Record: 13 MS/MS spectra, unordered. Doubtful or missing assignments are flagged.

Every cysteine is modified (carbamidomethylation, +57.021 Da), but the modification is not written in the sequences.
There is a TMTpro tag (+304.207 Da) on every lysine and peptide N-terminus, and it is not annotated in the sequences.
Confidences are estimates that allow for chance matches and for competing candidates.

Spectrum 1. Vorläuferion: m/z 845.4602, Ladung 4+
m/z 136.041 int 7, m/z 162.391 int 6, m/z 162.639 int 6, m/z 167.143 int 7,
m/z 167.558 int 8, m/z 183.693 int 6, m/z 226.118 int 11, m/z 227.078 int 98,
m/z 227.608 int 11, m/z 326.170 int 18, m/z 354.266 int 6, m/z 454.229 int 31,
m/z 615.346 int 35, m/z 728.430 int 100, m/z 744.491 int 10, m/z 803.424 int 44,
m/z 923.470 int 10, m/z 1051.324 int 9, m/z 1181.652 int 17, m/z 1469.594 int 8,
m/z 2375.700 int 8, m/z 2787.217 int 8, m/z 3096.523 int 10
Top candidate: FYLPLDQILPQTNVAQAIVM[Oxidation]PTSLETR, probability 0.60
Fragment assignments:
- 728.430: b3
- 803.424: y7
- 615.346: b2
- 454.229: internal PLDQ
- 326.170: internal PLD
- 1181.652: b7
- 226.118: internal PQ

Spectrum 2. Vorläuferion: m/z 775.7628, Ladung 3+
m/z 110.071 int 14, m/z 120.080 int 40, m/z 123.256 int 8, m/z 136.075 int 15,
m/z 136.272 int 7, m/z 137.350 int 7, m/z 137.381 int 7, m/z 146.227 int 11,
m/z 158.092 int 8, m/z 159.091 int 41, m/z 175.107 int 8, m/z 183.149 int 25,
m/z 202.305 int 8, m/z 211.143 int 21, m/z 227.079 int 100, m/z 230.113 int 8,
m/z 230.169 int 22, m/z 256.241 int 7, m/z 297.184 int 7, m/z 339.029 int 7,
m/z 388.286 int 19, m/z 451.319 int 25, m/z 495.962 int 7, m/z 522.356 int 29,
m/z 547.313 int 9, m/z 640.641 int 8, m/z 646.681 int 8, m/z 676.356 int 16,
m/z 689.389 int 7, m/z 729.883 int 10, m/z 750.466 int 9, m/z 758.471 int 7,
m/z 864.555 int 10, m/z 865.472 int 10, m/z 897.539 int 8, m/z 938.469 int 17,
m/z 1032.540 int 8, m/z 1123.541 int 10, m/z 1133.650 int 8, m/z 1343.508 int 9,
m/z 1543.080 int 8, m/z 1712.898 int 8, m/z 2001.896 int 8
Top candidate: AGNEFNWEPILEVAK, probability 0.90
Chemical formula: C95[13C]14H167N21[15N]4O30 | Intensity explained: 28% | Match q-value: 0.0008 | Order not fixed by the main ion series: A1-N3, F5-W7, E8-L11, E12-V13
Fragment assignments:
- 159.091: immonium W
- 120.080: immonium F
- 522.356: y2
- 451.319: y1
- 676.356: b4
- 1123.541: b7
- 750.466: y4
- 547.313: b3

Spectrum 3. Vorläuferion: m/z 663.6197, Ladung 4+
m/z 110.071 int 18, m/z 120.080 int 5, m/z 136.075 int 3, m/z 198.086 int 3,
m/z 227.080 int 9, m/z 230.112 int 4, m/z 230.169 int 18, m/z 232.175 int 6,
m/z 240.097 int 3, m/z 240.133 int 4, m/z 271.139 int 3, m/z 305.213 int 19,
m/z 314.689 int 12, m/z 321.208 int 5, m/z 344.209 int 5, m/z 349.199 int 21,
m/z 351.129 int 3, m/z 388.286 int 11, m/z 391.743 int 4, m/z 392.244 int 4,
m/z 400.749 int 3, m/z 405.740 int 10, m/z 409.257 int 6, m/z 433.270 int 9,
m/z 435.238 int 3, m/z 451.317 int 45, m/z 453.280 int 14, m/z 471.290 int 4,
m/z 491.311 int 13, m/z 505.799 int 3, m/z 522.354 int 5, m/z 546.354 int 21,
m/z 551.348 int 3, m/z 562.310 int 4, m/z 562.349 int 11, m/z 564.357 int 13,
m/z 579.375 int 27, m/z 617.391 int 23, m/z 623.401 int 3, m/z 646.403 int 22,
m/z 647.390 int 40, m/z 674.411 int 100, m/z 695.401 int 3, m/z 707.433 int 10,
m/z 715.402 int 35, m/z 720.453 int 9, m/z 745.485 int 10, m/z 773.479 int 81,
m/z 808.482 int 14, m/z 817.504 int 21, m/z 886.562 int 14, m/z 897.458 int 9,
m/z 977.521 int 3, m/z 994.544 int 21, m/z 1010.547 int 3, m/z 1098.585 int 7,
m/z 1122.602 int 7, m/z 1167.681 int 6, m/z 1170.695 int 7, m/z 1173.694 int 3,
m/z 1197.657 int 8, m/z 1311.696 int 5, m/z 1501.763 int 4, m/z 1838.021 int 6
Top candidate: GALAGVLGSAGTGNVQGETQQK, probability 0.99
Chemical formula: C100[13C]14H193N29[15N]4O38 | Intensity explained: 51% | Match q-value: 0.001 | Order not fixed by the main ion series: G1-A2, G8-V15, G17-E18
Fragment assignments:
- 674.411: b5
- 773.479: b6
- 451.317: y1
- 579.375: y2
- 617.391: b4
- 994.544: y6
- 546.354: b3
- 305.213: whole tag
- 886.562: b7
- 808.482: y4
- 562.349: y2-NH3
- 707.433: y3
- 745.485: a6
- 433.270: b2
- 1122.602: y7
- 230.112: internal TQ
- 271.139: internal GNV
- 977.521: y6-NH3

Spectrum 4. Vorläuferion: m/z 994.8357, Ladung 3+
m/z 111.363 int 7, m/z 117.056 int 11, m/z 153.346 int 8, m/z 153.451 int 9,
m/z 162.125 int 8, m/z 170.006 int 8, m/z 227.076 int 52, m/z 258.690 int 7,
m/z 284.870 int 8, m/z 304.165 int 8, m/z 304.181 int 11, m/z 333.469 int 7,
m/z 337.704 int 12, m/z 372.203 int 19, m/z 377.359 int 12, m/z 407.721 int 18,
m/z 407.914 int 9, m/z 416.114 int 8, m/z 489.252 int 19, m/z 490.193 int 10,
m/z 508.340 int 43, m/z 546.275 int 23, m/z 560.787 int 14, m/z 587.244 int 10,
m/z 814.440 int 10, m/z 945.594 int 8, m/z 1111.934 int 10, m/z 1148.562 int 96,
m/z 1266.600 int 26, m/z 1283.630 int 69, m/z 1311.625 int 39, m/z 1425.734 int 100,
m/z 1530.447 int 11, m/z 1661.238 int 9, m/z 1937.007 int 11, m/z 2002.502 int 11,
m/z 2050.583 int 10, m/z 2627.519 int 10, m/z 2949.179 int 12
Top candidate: VDSHAYNGYFVPPNYDSMIGK, probability 0.90
Chemical formula: C124[13C]14H202N28[15N]4O39S | Intensity explained: 62% | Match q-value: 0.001 | Order not fixed by the main ion series: V1-H4, F10-V11, P12-I19
Fragment assignments:
- 1425.734: y10
- 1148.562: b8
- 1283.630: a9
- 508.340: y2
- 1311.625: b9
- 1266.600: b20²⁺
- 546.275: b7²⁺
- 372.203: b4²⁺
- 489.252: b6²⁺
- 407.721: b5²⁺
- 814.440: b5
- 490.193: internal PNYD
- 587.244: internal PPNYD

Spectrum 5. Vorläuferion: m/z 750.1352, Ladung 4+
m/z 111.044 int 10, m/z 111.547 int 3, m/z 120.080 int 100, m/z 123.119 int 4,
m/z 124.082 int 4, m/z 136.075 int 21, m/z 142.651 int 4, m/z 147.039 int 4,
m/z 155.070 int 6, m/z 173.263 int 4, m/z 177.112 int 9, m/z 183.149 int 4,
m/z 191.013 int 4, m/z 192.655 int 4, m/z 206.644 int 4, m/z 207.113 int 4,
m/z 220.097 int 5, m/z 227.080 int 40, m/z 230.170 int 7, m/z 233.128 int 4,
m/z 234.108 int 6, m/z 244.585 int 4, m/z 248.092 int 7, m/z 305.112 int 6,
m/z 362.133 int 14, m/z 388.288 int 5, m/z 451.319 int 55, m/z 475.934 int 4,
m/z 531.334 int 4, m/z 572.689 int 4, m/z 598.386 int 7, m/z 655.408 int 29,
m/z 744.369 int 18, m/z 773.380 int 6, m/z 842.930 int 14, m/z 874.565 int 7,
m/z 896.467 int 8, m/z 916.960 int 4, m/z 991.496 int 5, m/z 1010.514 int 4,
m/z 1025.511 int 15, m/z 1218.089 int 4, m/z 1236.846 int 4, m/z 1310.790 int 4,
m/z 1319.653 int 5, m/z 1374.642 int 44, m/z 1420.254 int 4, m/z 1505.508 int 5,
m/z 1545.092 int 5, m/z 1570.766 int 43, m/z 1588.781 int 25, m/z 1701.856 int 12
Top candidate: EFISDEPHDITLMFESFGFK, probability 0.99
Chemical formula: C127[13C]14H207N25[15N]4O40S | Intensity explained: 58% | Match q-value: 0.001 | Order not fixed by the main ion series: E1-D5, P7-D9, F14-F17
Fragment assignments:
- 120.080: immonium F
- 451.319: y1
- 1374.642: b9
- 1570.766: b11-H2O
- 655.408: y3
- 1588.781: b11
- 744.369: b10²⁺
- 1025.511: b6
- 1701.856: b12
- 896.467: b5
- 598.386: y2
- 916.960: b13²⁺

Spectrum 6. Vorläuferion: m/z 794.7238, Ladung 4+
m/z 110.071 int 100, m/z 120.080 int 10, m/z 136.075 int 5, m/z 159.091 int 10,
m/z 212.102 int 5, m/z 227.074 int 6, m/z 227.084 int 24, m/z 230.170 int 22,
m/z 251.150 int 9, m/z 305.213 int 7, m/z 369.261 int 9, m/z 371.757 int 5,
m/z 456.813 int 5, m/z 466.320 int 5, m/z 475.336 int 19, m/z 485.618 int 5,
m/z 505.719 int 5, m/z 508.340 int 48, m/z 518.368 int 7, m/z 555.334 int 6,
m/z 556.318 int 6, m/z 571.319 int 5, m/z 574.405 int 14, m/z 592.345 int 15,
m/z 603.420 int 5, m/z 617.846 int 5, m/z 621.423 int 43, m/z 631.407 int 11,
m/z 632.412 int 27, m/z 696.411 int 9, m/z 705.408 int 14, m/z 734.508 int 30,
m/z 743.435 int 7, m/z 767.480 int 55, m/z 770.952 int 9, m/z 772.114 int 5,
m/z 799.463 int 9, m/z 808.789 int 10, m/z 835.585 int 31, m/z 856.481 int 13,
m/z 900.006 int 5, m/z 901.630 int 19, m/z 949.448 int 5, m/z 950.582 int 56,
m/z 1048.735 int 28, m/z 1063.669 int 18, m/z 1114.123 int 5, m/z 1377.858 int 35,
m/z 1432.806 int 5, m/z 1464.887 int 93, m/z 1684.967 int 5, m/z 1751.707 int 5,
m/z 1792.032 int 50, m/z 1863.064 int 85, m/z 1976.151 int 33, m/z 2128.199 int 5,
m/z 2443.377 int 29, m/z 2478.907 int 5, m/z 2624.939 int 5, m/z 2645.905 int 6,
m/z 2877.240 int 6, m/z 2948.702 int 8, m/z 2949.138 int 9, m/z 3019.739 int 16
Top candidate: KVLVVDDSPTEALHLSEILGK, probability 0.99
Chemical formula: C125[13C]21H246N28[15N]6O42 | Intensity explained: 59% | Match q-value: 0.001 | Order not fixed by the main ion series: V2-L3, P9-E11, S16-E17, G20-K21
Fragment assignments:
- 110.071: immonium H
- 1464.887: b8
- 1863.064: b12
- 950.582: y6
- 1792.032: b11
- 508.340: y2
- 621.423: y3
- 1377.858: b7
- 1976.151: b13
- 734.508: y4
- 1048.735: b4
- 475.336: b3²⁺
- 1063.669: y7
- 574.405: b5²⁺
- 251.150: internal LH
- 369.261: b1²⁺
- 799.463: y12-NH3²⁺
- 305.213: whole tag
- 900.006: y14²⁺

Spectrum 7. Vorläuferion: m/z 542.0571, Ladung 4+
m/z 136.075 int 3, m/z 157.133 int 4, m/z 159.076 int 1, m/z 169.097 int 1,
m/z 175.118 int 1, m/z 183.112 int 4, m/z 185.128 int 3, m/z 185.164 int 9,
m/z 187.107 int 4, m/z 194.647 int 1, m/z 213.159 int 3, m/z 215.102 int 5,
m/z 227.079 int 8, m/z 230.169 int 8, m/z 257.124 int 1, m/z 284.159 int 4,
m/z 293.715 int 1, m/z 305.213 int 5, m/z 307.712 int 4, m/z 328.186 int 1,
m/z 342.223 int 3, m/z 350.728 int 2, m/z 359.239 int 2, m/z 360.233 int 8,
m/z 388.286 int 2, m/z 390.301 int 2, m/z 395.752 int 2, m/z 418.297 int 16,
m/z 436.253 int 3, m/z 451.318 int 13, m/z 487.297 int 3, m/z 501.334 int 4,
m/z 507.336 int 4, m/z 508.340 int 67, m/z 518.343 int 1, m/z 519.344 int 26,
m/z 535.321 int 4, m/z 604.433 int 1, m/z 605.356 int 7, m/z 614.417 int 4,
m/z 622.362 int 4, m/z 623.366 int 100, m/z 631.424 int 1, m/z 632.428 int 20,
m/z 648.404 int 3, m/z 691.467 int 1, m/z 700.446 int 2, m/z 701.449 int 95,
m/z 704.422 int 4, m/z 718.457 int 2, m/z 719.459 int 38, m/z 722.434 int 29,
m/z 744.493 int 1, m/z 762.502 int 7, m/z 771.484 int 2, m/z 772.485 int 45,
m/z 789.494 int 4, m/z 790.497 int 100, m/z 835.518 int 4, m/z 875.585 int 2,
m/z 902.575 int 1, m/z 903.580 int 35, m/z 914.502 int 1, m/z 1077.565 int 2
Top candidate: MVLAGQAIYGEQIQALR, probability 0.90
Chemical formula: C90[13C]7H162N24[15N]2O27S | Intensity explained: 4% | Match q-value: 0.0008 | Order not fixed by the main ion series: A4-I8, G10-I13, A15-L16
Fragment assignments:
- 305.213: whole tag
- 535.321: b2
- 648.404: b3
- 487.297: y4
- 136.075: immonium Y
- 436.253: b1
- 359.239: y3
- 1077.565: y9
- 175.118: y1
- 914.502: y8

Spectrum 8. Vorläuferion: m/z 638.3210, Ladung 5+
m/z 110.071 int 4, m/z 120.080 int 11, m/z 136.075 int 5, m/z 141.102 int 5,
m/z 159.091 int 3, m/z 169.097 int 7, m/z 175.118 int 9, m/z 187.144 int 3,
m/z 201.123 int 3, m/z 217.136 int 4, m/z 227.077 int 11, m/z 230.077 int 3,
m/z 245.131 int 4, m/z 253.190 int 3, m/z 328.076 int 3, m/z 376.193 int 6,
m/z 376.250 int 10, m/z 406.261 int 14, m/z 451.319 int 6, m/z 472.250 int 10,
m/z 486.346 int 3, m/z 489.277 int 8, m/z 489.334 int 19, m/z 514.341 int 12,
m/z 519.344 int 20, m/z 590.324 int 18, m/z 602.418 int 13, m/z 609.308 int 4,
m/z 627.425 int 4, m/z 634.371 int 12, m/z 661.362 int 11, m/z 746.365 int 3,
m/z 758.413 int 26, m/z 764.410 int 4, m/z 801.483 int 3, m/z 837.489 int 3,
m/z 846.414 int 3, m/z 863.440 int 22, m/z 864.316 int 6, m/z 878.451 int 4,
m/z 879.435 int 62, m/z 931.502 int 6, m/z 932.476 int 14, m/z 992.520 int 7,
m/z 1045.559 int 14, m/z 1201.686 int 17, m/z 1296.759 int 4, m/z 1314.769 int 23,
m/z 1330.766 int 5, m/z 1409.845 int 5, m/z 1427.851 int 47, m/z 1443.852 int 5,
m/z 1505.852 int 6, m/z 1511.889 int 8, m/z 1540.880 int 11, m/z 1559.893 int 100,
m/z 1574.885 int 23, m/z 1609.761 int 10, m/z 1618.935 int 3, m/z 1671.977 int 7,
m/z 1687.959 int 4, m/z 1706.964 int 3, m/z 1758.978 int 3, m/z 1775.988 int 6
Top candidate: AIIPGGTCEFDLPAYFAWQHHPAER, probability 0.90
Chemical formula: C141[13C]7H212N36[15N]2O39S | Intensity explained: 14% | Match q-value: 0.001 | Order not fixed by the main ion series: P4-L12, P13-Q19, P22-E24
Fragment assignments:
- 489.334: b2
- 602.418: b3
- 120.080: immonium F
- 472.250: y4
- 376.250: b1
- 1609.761: y13
- 175.118: y1
- 136.075: immonium Y
- 110.071: immonium H
- 609.308: y5
- 746.365: y6
- 159.091: immonium W

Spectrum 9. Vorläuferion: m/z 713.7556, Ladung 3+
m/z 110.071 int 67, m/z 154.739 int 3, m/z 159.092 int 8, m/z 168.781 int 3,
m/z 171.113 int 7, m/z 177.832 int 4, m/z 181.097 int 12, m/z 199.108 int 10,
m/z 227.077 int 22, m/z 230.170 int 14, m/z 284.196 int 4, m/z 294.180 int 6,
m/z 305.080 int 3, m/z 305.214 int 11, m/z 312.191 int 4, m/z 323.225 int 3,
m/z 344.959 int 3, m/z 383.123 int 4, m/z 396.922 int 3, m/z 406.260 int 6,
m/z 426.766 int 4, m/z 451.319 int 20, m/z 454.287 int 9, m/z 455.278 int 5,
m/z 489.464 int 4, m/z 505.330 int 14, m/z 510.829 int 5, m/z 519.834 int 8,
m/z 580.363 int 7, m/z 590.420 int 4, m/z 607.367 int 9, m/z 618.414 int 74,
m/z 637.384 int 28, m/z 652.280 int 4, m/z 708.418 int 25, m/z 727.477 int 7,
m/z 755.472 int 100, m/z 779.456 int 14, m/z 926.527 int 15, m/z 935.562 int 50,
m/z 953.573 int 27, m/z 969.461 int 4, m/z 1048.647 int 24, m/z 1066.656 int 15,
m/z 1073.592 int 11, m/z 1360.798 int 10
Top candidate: TVLHPTIFFAAGEK, probability 0.99
Chemical formula: C89[13C]14H161N19[15N]4O25 | Intensity explained: 84% | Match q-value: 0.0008 | Order not fixed by the main ion series: none
Fragment assignments:
- 755.472: b4
- 618.414: b3
- 110.071: immonium H
- 935.562: b6-H2O
- 637.384: y3
- 953.573: b6
- 708.418: y4
- 1048.647: b7-H2O
- 451.319: y1
- 926.527: y6
- 1066.656: b7
- 505.330: b2
- 779.456: y5
- 181.097: internal PT-H2O
- 1073.592: y7
- 305.214: whole tag
- 199.108: internal PT
- 1360.798: b9
- 607.367: b8²⁺
- 727.477: a4
- 171.113: internal PT-CO
- 580.363: y2
- 294.180: internal PTI-H2O
- 406.260: b1
- 426.766: b5²⁺
- 590.420: a3
- 312.191: internal PTI

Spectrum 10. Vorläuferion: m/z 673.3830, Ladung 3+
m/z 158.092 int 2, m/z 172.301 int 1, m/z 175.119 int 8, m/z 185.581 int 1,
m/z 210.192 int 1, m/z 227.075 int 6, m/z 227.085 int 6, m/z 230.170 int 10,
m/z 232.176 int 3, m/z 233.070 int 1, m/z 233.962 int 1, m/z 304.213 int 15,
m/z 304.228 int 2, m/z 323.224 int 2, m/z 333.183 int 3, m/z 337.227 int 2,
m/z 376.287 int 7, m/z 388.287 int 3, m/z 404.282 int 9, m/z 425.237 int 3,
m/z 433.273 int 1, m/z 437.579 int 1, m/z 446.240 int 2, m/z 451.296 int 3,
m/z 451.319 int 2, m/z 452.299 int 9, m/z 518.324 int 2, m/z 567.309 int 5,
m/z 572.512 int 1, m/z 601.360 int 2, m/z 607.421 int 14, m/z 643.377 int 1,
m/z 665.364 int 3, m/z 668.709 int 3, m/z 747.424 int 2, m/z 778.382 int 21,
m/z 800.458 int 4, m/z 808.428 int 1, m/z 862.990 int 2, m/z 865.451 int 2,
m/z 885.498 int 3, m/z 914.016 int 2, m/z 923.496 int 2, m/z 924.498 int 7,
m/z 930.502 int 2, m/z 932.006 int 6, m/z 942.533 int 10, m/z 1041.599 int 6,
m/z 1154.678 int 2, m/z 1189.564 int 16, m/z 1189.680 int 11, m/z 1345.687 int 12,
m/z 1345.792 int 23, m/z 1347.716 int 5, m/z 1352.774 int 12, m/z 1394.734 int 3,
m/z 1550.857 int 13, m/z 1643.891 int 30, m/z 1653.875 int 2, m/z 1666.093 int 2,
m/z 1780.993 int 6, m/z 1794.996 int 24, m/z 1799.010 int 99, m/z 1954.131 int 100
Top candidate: VGGM[Oxidation]AQIVGYDKR, probability 0.90
Chemical formula: C76[13C]14H150N20[15N]4O25S | Intensity explained: 18% | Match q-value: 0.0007 | Order not fixed by the main ion series: A5-Q6, G9-D11
Fragment assignments:
- 304.213: y2²⁺
- 607.421: y2
- 1550.857: y12-CH4SO
- 942.533: y5
- 404.282: b1
- 175.119: y1
- 376.287: a1
- 1041.599: y6
- 1347.716: b11-CH4SO
- 800.458: b6-CH4SO
- 665.364: b4
- 1154.678: y7
- 158.092: y1-NH3
- 601.360: b4-CH4SO
- 518.324: b3

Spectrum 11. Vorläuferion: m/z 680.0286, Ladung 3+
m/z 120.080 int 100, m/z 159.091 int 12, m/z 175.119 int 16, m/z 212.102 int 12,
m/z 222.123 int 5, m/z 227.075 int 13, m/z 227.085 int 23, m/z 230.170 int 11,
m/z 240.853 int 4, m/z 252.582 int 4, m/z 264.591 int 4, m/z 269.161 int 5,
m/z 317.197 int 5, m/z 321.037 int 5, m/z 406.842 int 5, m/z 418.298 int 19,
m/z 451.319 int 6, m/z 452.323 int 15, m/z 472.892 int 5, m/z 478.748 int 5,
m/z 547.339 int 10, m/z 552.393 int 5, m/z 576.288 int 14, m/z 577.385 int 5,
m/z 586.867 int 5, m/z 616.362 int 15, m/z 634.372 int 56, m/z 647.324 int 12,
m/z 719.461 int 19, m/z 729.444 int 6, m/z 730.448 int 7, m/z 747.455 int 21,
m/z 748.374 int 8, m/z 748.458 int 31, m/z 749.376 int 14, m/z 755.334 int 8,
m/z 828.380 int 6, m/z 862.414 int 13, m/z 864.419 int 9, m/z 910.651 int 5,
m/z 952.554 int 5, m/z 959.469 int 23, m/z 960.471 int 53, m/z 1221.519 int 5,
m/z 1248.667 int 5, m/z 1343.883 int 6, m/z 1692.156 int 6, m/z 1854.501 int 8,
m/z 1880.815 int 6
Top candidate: IESIFGQPNTATGGWR, probability 0.99
Chemical formula: C85[13C]7H141N23[15N]2O27 | Intensity explained: 54% | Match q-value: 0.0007 | Order not fixed by the main ion series: F5-Q7, T12-W15
Fragment assignments:
- 120.080: immonium F
- 634.372: b3
- 959.469: y9
- 747.455: b4
- 418.298: b1
- 719.461: a4
- 175.119: y1
- 616.362: b3-H2O
- 576.288: y5
- 862.414: y8
- 159.091: immonium W
- 212.102: internal PN
- 647.324: y6
- 547.339: b2
- 748.374: y7
- 729.444: b4-H2O

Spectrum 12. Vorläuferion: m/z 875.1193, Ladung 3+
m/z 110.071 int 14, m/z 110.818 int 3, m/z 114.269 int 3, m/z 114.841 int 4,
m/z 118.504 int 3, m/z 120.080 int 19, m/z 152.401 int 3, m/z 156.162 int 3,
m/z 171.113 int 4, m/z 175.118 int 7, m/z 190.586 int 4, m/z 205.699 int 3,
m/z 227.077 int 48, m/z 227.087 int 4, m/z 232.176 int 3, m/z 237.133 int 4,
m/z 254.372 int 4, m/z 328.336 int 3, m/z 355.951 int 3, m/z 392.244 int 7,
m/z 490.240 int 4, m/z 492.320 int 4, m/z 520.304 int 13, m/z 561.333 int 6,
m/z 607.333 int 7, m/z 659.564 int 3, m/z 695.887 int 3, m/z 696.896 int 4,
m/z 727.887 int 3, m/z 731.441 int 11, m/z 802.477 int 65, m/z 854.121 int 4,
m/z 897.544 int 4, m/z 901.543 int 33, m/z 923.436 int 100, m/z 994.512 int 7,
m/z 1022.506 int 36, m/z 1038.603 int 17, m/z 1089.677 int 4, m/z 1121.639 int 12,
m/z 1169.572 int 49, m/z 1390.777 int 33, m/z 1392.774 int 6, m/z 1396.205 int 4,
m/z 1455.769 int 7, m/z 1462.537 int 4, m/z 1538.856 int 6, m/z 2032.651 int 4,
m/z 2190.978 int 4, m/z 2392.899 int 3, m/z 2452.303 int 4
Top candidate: SQSSNDVFPTAM[Oxidation]HVAAVTAITR, probability 0.99
Chemical formula: C106[13C]7H184N30[15N]2O37S | Intensity explained: 74% | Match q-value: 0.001 | Order not fixed by the main ion series: S4-D6, P9-M12, A16-V17, T18-T21
Fragment assignments:
- 923.436: b6
- 802.477: y8
- 1169.572: b8
- 1022.506: b7
- 901.543: y9
- 1390.777: y14-CH4SO
- 120.080: immonium F
- 1038.603: y10
- 110.071: immonium H
- 520.304: b2
- 1121.639: y11-CH4SO
- 731.441: y7
- 607.333: b3
- 392.244: b1
- 994.512: a7
- 175.118: y1
- 561.333: y5
- 171.113: internal VA
- 237.133: internal HV
- 727.887: y14²⁺
- 695.887: y14-CH4SO²⁺

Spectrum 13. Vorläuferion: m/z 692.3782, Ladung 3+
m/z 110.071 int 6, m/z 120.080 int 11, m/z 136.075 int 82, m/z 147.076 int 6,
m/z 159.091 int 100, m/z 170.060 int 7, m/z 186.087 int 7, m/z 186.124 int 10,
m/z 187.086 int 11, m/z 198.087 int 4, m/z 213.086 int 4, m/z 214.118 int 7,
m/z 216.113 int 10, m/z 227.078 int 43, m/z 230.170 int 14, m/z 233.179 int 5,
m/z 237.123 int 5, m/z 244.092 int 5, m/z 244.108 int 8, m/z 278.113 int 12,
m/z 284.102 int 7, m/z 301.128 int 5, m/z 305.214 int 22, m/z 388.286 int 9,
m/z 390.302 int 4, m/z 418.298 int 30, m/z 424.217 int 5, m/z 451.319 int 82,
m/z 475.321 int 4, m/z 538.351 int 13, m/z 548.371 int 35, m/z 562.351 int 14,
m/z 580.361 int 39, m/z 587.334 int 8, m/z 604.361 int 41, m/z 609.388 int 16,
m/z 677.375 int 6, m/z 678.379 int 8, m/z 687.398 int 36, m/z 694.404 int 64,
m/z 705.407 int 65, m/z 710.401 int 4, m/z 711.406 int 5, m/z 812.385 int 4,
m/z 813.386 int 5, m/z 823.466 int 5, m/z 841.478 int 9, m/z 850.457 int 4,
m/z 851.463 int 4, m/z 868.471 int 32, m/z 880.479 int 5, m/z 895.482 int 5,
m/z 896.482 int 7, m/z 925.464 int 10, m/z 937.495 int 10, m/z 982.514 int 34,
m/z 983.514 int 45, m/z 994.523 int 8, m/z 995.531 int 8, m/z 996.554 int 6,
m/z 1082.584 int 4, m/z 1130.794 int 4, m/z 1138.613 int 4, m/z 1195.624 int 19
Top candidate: LGETYNVGGWNEK, probability 0.90
Chemical formula: C81[13C]14H145N19[15N]4O28 | Intensity explained: 69% | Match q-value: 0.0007 | Order not fixed by the main ion series: none
Fragment assignments:
- 159.091: immonium W
- 451.319: y1
- 136.075: immonium Y
- 705.407: b4
- 694.404: y3
- 604.361: b3
- 580.361: y2
- 687.398: b4-H2O
- 982.514: b6
- 868.471: b5
- 418.298: b1
- 305.214: whole tag
- 1195.624: b9
- 562.351: y2-H2O
- 278.113: internal YN
- 216.113: internal GW-CO
- 937.495: y5
- 186.124: internal NV-CO
- 995.531: y6 isotope
- 244.108: internal GW
- 994.523: y6
- 214.118: internal NV
- 677.375: y3-NH3
- 301.128: internal WN
- 244.092: internal NE
- 880.479: y4
- 390.302: a1
- 1138.613: b8
- 475.321: b2
- 850.457: b5-H2O

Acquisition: The protein sample was treated with trypsin for digestion. Data acquired on Orbitrap Exploris 480. Charge deconvolution was applied to those fragments whose charge was readable.